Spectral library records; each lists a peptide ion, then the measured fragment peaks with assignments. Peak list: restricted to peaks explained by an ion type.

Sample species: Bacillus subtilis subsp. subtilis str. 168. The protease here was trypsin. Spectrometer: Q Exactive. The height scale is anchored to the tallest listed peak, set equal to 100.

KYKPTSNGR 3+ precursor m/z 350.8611
136.0758|13 (Y immonium)
158.0922|4 (y1-17)
171.1132|6 (int(PT-28))
175.1193|8 (y1)
181.0964|2 (int(PT-18))
199.1077|3 (int(PT))
215.1144|3 (y2-17)
232.1402|14 (y2)
275.1391|10 (b2-17)
292.1657|22 (b2)
329.1575|3 (y3-17)
345.1858|3 (parent-17(3+))
346.1837|14 (y3)
380.2072|4 (y7(2+))
415.2056|3 (y4-18)
416.1884|2 (y4-17)
433.2155|38 (y4)
516.2529|2 (y5-18)
534.2625|18 (y5)
613.3074|12 (y6-18)
614.2928|5 (y6-17)
631.3164|100 (y6)
ID confidence: 99%

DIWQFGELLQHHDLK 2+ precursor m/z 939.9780
120.0814|5 (F immonium)
129.1027|8 (y1-18)
130.0863|4 (y1-17)
147.1132|10 (y1)
159.0920|100 (W immonium)
201.1236|21 (a2)
229.1184|9 (b2)
260.1974|14 (y2)
315.1456|45 (int(WQ))
375.2243|6 (y3)
415.1988|15 (b3)
512.2852|15 (y4)
543.2554|9 (b4)
649.3442|17 (y5)
777.4017|8 (y6)
890.4874|10 (y7)
931.4577|4 (parent-17(2+))
1003.5694|10 (y8)
1189.6324|38 (y10)
1336.6968|46 (y11)
1447.7361|16 (y12-17)
1486.7209|4 (b12-18)
1633.8177|5 (y13-17)
1650.8412|19 (y13)
1878.9459|33 (parent)
ID confidence: 99%

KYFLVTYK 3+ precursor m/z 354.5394
101.1079|5 (a1)
120.0814|36 (F immonium)
129.1027|65 (y1-18)
130.0867|51 (y1-17)
136.0762|46 (Y immonium)
147.1132|100 (y1)
173.1292|7 (int(VT-28))
201.1233|5 (int(VT))
206.1176|7 (y3(2+))
237.1238|85 (int(TY-28))
264.1710|9 (a2)
265.1201|7 (int(TY))
274.1563|11 (b2-18)
275.1396|11 (b2-17)
283.1446|9 (int(YF-28))
292.1667|18 (b2)
310.1771|52 (y2)
311.1397|13 (int(YF))
411.2255|80 (y3)
421.2236|28 (b3-18)
422.2102|12 (b3-17)
424.2230|4 (int(YFL))
439.2359|41 (b3)
492.2791|8 (y4-18)
510.2940|19 (y4)
524.3239|19 (a4)
534.3091|5 (b4-18)
552.3207|47 (b4)
ID confidence: 99%

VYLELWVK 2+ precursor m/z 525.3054
129.1028|6 (y1-18)
136.0759|100 (Y immonium)
147.1129|12 (y1)
159.0914|18 (W immonium)
235.1449|50 (a2)
243.1345|13 (int(LE))
246.1812|9 (y2)
263.1401|16 (b2)
300.1697|4 (int(LW))
356.2171|10 (int(LEL))
432.2603|14 (y3)
545.3463|8 (y4)
674.3872|10 (y5)
787.4764|21 (y6)
950.5273|4 (y7)
ID confidence: 99%

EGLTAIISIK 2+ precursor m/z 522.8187
102.0556|12 (a1)
129.1025|100 (y1-18)
130.0864|53 (y1-17)
145.0970|24 (int(TA-28))
147.1129|94 (y1)
159.0768|12 (a2)
169.0605|29 (b2-18)
173.0924|17 (int(TA))
185.1279|12 (int(AI))
187.0716|57 (b2)
201.1233|23 (int(IS))
260.1970|44 (y2)
282.1454|20 (b3-18)
286.1783|16 (int(LTA))
347.2287|74 (y3)
383.1921|43 (b4-18)
385.2424|13 (int(AIIS))
460.3154|73 (y4)
573.3954|77 (y5)
644.4321|88 (y6)
745.4888|81 (y7)
ID confidence: 99%